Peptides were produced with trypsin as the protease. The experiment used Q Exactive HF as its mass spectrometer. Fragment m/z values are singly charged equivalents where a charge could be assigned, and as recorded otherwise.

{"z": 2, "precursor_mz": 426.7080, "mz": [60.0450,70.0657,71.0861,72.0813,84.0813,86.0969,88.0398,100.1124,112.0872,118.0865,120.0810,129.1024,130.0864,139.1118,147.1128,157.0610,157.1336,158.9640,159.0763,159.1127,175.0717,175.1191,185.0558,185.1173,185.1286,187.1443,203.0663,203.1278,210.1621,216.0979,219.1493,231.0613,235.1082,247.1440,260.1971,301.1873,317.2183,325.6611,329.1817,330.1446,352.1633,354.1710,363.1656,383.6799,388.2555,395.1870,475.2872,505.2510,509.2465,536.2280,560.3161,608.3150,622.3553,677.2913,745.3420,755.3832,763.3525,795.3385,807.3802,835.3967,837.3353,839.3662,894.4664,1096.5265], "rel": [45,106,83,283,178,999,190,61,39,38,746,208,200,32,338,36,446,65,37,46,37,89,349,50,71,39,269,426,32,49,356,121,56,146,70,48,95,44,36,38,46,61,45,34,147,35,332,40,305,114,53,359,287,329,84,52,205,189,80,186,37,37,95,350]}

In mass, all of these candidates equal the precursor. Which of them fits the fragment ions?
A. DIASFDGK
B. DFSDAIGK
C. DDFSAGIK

Final answer: C, DDFSAGIK. Matched b and y ions stand at 1 for A, 3 for B and 7 for C.

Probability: 99%
What each peak is: 86.10 [imm(L/I)]; 120.08 [imm(F)]; 147.11 [y1]; 475.29 [y5]; 622.36 [y6]; 203.07 [a2]; 129.10 [y1-H2O]; 130.09 [y1-NH3]; 88.04 [a1]; 84.08 [imm(K-NH3)]; 388.26 [y4]; 231.06 [b2]; 317.22 [y3]; 260.20 [y2]; 216.10 [int SAG]; 363.17 [int FSAG]; 60.05 [imm(S)]; 329.18 [int SAGI]